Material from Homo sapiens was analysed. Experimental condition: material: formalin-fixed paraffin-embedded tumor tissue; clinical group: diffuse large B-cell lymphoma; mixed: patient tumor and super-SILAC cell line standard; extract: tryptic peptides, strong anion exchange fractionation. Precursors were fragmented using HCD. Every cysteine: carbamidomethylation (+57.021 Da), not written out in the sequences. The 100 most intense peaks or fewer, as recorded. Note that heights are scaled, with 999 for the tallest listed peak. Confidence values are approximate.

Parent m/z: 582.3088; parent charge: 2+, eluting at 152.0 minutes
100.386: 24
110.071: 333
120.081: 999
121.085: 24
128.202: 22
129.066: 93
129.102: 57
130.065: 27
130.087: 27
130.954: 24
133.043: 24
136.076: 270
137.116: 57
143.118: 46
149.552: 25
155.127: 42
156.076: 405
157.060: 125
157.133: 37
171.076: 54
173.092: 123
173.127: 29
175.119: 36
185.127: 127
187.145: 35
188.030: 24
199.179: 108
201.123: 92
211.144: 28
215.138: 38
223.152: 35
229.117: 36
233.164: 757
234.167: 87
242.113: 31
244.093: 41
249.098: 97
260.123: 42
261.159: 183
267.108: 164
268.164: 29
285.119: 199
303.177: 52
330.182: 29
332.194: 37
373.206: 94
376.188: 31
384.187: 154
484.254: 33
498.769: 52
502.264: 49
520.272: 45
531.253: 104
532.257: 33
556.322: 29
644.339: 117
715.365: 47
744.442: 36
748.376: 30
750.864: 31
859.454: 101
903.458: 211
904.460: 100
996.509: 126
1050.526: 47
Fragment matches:
m/z 110.071: imm. H
m/z 120.081: imm. F
m/z 121.085: imm. F 13C
m/z 156.076: y1
m/z 157.133: int AL-CO
m/z 173.092: int TA
m/z 185.127: int AL
m/z 201.123: int VE-CO
m/z 229.117: int VE
m/z 233.164: a2
m/z 234.167: a2 13C
m/z 242.113: int STA-H2O
m/z 260.123: int STA
m/z 261.159: b2
m/z 267.108: y2-H2O
m/z 285.119: y2
m/z 330.182: b3-H2O
m/z 332.194: int ALF
m/z 373.206: int STAL
m/z 376.188: int FVE
m/z 384.187: y3
m/z 502.264: b5-H2O
m/z 520.272: b5
m/z 531.253: y4
m/z 532.257: y4 13C
m/z 644.339: y5
m/z 715.365: y6
m/z 903.458: y8
m/z 904.460: y8 13C
m/z 1050.526: y9
Putative peptide: IFSTALFVEH 99%
Calculated mass: 1162.6023 Da
Matched intensity: 71%
Bond coverage: 8 of 9
Order taken from the database: S3-T4